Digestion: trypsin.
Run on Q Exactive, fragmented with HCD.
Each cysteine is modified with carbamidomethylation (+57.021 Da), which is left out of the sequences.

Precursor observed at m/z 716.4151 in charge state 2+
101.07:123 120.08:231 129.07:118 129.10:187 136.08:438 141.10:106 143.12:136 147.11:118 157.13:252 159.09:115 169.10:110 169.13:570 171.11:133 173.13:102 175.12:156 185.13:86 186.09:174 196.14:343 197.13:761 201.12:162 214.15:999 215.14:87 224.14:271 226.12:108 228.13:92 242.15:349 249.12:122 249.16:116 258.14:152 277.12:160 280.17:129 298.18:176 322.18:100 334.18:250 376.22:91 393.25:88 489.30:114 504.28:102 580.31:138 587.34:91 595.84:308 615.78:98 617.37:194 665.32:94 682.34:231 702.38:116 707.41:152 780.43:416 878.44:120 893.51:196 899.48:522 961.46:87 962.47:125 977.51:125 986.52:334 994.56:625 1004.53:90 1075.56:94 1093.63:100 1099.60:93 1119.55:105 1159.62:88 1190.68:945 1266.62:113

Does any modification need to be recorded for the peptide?
No, nothing to report.

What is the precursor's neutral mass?
Take the m/z, subtract 1.00728, multiply what remains by 2, and you get 1430.816 Da.

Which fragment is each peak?
m/z 147.11: y1
m/z 489.30: y4
m/z 617.37: y5
m/z 780.43: y6
m/z 893.51: y7
m/z 994.56: y8
m/z 1093.63: y9
m/z 1190.68: y10
m/z 595.84: y10^2
m/z 242.15: b2
m/z 129.10: y1-H2O
m/z 224.14: b2-H2O
m/z 322.18: b3-NH3
m/z 101.07: a1
m/z 214.15: a2
m/z 707.41: precursor-H2O^2
m/z 169.13: internal-PV-CO
m/z 173.13: internal-VT-CO
m/z 197.13: internal-PV
m/z 201.12: internal-VT
m/z 215.14: internal-TL
m/z 280.17: internal-PVT-H2O
m/z 298.18: internal-PVT
m/z 702.38: internal-PVTLYQ
m/z 136.08: immonium Y

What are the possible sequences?
1. QLPVTLYQIQTK, secure, 99%

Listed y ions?
y1, y4, y5, y6, y7, y8, y9 and y10.

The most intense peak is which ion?
mz=214.15; ion=a2; description=the first 2 residues (QL), charge 1+, minus CO

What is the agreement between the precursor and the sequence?
Compared with the calculated m/z (716.4139), the error amounts to +1.6 ppm.